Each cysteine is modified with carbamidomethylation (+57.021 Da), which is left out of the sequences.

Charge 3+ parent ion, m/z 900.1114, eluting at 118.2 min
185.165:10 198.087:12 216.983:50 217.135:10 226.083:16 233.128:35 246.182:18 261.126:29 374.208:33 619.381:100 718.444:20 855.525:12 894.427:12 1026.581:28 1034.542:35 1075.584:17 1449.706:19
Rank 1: QNEDGSPYSFEQLKDELVPYLVK, probability 60%
Fragment matches: y2 +VK (246.182) | y5 +PYL (619.381) | y6 +V (718.444) | y9 +DEL (1075.584) | y17^2 (1034.542) | b2-NH3 (226.083) | prec-NH3^3 (894.427)

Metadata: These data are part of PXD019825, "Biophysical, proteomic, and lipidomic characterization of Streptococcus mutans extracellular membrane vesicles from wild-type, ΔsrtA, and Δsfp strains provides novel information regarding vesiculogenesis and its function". Source organism: Streptococcus mutans serotype C. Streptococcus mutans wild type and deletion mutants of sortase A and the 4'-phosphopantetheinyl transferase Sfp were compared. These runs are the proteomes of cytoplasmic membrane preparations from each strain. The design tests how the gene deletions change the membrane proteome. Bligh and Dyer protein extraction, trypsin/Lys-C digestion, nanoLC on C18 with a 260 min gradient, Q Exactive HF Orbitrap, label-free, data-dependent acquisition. Sample details: material: cytoplasmic membrane; medium: Terleckyj defined medium; genotype: sfp deletion. Proteins were proteolysed with trypsin. The experiment used Q Exactive HF as its mass spectrometer.